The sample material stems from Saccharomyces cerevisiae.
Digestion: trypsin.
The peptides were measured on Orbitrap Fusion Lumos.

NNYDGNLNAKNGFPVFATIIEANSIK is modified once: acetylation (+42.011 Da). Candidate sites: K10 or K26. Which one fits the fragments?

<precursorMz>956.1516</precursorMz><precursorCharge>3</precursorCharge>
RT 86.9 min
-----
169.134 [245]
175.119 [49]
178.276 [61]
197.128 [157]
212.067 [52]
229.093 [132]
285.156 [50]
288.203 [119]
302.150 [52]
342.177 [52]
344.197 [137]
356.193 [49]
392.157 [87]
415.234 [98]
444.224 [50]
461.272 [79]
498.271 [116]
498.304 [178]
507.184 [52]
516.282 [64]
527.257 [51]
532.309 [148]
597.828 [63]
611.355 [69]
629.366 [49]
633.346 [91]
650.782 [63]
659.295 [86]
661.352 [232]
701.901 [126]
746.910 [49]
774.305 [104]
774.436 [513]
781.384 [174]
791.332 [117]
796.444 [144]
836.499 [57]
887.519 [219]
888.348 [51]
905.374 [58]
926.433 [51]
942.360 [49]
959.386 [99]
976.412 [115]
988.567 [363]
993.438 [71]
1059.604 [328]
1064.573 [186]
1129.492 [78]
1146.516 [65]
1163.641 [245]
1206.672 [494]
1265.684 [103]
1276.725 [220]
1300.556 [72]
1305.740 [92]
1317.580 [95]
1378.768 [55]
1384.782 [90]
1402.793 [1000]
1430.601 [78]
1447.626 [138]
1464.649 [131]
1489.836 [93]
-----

The site is K10: NNYDGNLNAK[Acetyl]NGFPVFATIIEANSIK. The signal assigned to y7 at 774.436, y11 at 1206.672 and y13 at 1402.793 is compatible with K10 and not with K26.

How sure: 0.90
What each peak is: int. PV-CO at 169.13, int. PV at 197.13, b2-NH3 at 212.07, b2 at 229.09, int. K[Acetyl]N at 285.16, int. GFP at 302.15, int. NLN at 342.18, int. FPV at 344.20, int. NAK[Acetyl] at 356.19, b3 at 392.16, int. PVFA at 415.23, y4 at 461.27, b4 at 507.18, int. PVFAT at 516.28, y5 at 532.31, int. PVFATI at 629.37, b12-NH3^2+ at 650.78, b12^2+ at 659.30, y6 at 661.35, y13^2+ at 701.90, b7-NH3 at 774.31, y7 at 774.44, b7 at 791.33, y8 at 887.52, b8-NH3 at 888.35, b8 at 905.37, b9-NH3 at 959.39, b9 at 976.41, y9 at 988.57, y10 at 1059.60, b10-NH3 at 1129.49, b10 at 1146.52, y11 at 1206.67, b12-NH3 at 1300.56, y12 at 1305.74, b12 at 1317.58, y13-H2O at 1384.78, y13 at 1402.79, b13-NH3 at 1447.63, b13 at 1464.65